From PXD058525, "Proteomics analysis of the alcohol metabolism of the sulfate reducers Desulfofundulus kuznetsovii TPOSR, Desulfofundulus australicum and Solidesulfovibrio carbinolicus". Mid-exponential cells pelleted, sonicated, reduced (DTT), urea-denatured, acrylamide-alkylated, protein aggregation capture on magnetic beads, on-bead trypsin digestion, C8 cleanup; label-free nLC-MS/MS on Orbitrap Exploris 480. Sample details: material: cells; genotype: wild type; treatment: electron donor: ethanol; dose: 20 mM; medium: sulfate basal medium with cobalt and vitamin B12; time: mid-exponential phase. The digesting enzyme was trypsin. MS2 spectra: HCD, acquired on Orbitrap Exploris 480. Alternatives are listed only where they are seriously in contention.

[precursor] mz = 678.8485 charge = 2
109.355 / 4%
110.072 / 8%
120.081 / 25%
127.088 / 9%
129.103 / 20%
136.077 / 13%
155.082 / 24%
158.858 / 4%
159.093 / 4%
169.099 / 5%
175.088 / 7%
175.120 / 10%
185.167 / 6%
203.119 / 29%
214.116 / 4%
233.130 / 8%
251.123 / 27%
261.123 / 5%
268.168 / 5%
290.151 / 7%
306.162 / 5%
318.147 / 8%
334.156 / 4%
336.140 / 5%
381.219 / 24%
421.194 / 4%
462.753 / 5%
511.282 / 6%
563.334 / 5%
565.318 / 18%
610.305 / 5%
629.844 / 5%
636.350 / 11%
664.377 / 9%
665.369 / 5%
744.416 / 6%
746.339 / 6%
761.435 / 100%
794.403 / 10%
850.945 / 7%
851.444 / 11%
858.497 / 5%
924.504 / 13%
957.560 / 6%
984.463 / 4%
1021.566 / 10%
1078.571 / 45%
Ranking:
1) FMGPYPVGSFVR (confidence 99%)
Monoisotopic mass: 1355.6696 Da
Error: +9.4 ppm
Cleavages seen: 7 of 11
Protein: Diguanylate cyclase (C3Y92_17660, A0A4P6HNY2)
Residues: 317-328
Neutral mass: 1355.682 Da
Assignments: 120.081 (imm(F)), 127.088 (internal GP-CO), 136.077 (imm(Y)), 155.082 (internal GP), 175.120 (y1), 233.130 (internal PY-CO), 251.123 (a2), 261.123 (internal PY), 318.147 (internal GPY), 336.140 (b3), 381.219 (y7^2+), 462.753 (y8^2+), 511.282 (y9^2+), 565.318 (y5), 664.377 (y6), 744.416 (y7-NH3), 761.435 (y7), 924.504 (y8), 1021.566 (y9), 1078.571 (y10)